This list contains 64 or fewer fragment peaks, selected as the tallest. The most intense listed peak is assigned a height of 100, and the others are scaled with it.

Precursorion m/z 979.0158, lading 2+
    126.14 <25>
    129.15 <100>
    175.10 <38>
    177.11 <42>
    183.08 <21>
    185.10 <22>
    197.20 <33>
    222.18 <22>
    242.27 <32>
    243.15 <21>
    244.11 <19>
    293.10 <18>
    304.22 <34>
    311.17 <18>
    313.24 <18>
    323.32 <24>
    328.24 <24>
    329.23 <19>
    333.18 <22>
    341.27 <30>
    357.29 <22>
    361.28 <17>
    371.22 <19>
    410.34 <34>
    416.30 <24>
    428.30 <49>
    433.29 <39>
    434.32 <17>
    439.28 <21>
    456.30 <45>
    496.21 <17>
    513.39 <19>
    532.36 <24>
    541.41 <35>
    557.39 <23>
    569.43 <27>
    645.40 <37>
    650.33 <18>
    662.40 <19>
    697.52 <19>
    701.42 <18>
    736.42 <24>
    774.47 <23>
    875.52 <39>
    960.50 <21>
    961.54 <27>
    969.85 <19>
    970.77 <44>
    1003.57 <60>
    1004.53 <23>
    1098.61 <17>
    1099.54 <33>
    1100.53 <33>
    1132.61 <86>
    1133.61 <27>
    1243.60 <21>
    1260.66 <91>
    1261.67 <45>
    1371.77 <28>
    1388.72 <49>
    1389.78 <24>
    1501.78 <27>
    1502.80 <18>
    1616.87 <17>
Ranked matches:
1. KIVDLQQEQTELVEER, probability 0.99
Molecular formula: C83H141N23O31; Monoisotopic mass: 1956.0164 Da; Mass error: +0.3 ppm; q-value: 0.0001; Protein match: Uncharacterized protein (A0A913WWD4); Position in protein: 2488-2503; Measured neutral mass: 1956.017 Da; Order not fixed by the main ion series: K1-I2
Explained peaks: 175.10 y1; 242.27 b2; 304.22 y2; 313.24 a3; 323.32 b3-H2O; 341.27 b3; 416.30 y3-NH3; 428.30 a4; 433.29 y3; 439.28 b4-NH3; 456.30 b4; 532.36 y4; 541.41 a5; 569.43 b5; 645.40 y5; 697.52 b6; 774.47 y6; 875.52 y7; 1003.57 y8; 1004.53 y8 isotope; 1132.61 y9; 1133.61 y9 isotope; 1243.60 y10-NH3; 1260.66 y10; 1261.67 y10 isotope; 1371.77 y11-NH3; 1388.72 y11; 1389.78 y11 isotope; 1501.78 y12; 1502.80 y12 isotope; 1616.87 y13

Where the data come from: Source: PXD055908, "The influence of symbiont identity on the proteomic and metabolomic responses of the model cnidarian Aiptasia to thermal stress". The specimen is from Exaiptasia diaphana. Sample details: material: host tissue fraction (symbionts removed). The digestion used trypsin. Instrument: Orbitrap Fusion Lumos (fragmentation by HCD). Expect fragment mass errors of up to 0.5 m/z.